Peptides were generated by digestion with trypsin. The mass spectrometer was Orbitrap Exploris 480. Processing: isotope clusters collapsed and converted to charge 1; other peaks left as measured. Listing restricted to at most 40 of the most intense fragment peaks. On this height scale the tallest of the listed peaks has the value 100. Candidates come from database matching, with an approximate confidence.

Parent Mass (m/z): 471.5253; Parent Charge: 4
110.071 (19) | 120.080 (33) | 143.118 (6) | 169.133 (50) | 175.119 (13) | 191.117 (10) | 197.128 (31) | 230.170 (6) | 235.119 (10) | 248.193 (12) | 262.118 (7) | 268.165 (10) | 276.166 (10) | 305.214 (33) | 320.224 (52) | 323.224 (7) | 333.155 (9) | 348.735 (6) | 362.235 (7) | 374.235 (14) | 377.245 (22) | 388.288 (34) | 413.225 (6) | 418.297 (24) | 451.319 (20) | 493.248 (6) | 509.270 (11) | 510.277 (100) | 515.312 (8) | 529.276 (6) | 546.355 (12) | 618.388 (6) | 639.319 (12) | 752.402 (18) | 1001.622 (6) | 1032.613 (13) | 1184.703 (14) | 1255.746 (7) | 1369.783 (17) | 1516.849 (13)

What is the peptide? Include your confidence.
VPVAFNAK(tmtpro)LEPHTR
Confidence: firm

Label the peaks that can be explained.
110.071 (imm H) | 120.080 (imm F) | 169.133 (a2) | 175.119 (y1) | 197.128 (b2) | 235.119 (PH internal) | 262.118 (FN internal) | 268.165 (PVA internal) | 276.166 (y2) | 305.214 (intact tag) | 333.155 (AFN internal) | 413.225 (y3) | 493.248 (y4-NH3) | 510.277 (y4) | 529.276 (PVAFN internal) | 618.388 (NAK(tmtpro) internal) | 639.319 (y5) | 752.402 (y6) | 1184.703 (y7) | 1255.746 (y8) | 1369.783 (y9) | 1516.849 (y10)